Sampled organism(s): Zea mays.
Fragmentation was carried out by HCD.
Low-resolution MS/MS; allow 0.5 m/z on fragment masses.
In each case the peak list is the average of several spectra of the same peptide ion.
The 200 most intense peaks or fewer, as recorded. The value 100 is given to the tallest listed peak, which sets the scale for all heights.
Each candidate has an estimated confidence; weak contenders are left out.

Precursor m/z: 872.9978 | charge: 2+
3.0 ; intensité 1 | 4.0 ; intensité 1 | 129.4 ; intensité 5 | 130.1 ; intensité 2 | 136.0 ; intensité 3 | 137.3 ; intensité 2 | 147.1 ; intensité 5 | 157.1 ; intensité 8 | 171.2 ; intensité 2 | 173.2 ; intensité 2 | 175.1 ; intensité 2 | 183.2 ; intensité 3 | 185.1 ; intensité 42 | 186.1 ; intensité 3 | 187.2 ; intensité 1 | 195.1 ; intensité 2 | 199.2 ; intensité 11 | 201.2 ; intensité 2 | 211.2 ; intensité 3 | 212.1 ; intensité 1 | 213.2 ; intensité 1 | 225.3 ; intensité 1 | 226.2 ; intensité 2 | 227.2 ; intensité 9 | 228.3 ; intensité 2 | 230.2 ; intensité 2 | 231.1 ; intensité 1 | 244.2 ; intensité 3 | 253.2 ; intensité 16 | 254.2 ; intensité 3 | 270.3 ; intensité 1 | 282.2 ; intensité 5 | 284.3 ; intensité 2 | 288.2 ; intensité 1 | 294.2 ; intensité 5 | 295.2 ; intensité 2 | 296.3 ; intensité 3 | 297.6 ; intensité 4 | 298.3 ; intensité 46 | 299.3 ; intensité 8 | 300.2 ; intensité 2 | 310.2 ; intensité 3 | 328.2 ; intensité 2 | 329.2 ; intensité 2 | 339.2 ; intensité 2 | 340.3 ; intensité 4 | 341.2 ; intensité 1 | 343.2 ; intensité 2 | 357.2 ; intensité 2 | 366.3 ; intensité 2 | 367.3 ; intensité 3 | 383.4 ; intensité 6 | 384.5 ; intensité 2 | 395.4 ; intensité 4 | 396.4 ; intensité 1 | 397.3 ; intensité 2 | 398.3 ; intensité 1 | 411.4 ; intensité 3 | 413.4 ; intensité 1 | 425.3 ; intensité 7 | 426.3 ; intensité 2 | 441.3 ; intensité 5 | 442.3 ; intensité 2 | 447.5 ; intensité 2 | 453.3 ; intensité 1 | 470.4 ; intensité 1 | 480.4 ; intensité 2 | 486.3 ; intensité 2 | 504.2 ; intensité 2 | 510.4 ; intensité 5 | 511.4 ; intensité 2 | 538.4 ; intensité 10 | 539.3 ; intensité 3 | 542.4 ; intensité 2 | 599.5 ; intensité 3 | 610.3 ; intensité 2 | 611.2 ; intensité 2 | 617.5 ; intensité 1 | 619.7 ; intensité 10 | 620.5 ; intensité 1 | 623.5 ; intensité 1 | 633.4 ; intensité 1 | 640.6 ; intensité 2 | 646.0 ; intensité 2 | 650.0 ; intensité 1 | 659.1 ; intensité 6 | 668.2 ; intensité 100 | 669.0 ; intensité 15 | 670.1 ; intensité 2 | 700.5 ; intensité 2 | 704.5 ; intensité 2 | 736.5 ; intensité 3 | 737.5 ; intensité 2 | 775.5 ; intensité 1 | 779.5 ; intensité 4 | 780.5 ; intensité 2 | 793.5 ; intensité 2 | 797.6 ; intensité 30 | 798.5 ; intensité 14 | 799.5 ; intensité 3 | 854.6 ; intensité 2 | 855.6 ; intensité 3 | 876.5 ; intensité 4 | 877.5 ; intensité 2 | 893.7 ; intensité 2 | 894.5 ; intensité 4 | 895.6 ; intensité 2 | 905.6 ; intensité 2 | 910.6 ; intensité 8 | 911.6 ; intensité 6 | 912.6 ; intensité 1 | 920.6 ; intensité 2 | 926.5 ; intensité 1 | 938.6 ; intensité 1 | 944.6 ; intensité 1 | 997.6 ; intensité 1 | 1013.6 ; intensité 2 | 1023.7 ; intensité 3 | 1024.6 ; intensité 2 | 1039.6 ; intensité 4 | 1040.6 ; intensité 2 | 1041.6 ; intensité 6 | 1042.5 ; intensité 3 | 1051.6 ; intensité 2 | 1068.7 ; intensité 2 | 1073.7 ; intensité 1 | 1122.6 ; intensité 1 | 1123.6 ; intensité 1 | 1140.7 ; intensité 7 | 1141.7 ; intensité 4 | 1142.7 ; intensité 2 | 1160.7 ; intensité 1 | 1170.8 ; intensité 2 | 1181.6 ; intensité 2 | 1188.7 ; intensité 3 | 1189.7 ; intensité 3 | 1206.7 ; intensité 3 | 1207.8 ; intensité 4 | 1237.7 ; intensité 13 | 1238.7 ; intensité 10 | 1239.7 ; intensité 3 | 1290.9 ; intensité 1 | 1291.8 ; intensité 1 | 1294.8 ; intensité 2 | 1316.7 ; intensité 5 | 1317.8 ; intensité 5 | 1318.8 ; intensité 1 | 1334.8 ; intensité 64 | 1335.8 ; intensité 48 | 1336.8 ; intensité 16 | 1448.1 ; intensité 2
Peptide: LALLPPTELPTGTFFK [high]
Calculated monoisotopic mass: 1743.9811 Da | Bonds covered: 12 of 15
Fragment assignments: 147.1 (y1) | 157.1 (a2) | 185.1 (b2) | 294.2 (y2) | 298.3 (b3) | 383.4 (a4) | 411.4 (b4) | 441.3 (y3) | 442.3 (y3 M+1) | 599.5 (y5) | 619.7 (y11²⁺) | 668.2 (y12²⁺) | 779.5 (y7-H2O) | 797.6 (y7) | 798.5 (y7 M+1) | 910.6 (y8) | 911.6 (y8 M+1) | 1039.6 (y9) | 1040.6 (y9 M+1) | 1140.7 (y10) | 1141.7 (y10 M+1) | 1237.7 (y11) | 1238.7 (y11 M+1) | 1316.7 (y12-H2O) | 1317.8 (y12-NH3) | 1318.8 (y12-NH3 M+1) | 1334.8 (y12) | 1335.8 (y12 M+1)